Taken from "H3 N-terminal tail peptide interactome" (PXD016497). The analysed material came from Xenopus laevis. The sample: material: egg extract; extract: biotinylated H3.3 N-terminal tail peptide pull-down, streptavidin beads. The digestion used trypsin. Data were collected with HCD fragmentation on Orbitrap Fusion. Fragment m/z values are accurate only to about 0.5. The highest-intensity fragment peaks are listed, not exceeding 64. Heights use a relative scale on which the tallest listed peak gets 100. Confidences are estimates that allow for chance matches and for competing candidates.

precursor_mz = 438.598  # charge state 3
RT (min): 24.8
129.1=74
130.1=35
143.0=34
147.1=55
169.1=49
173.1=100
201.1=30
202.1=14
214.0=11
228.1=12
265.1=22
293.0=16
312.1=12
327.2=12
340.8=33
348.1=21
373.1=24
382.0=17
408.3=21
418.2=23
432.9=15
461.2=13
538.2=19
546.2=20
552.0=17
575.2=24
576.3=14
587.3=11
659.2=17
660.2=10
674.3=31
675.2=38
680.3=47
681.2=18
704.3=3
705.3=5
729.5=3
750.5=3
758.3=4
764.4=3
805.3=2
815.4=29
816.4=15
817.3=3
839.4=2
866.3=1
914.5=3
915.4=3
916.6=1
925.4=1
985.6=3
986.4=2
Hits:
- QTVAVGVIKGVDK (99%)
Calculated monoisotopic mass: 1312.7715 Da; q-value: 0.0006; Observed mass: 1312.772 Da; Order not fixed by the main ion series: Q1-V3, G10-D12
Labelled peaks: 129.1 = y_1-18 | 147.1 = y_1 | 312.1 = b_3-17 | 408.3 = y_8(2+) | 418.2 = y_4 | 432.9 = p-18(3+) | 538.2 = b_6-18 | 546.2 = y_5 | 575.2 = b_12-18(2+) | 659.2 = y_6 | 750.5 = b_8-18 | 758.3 = y_7 | 815.4 = y_8 | 816.4 = y_8 13C | 914.5 = y_9 | 985.6 = y_10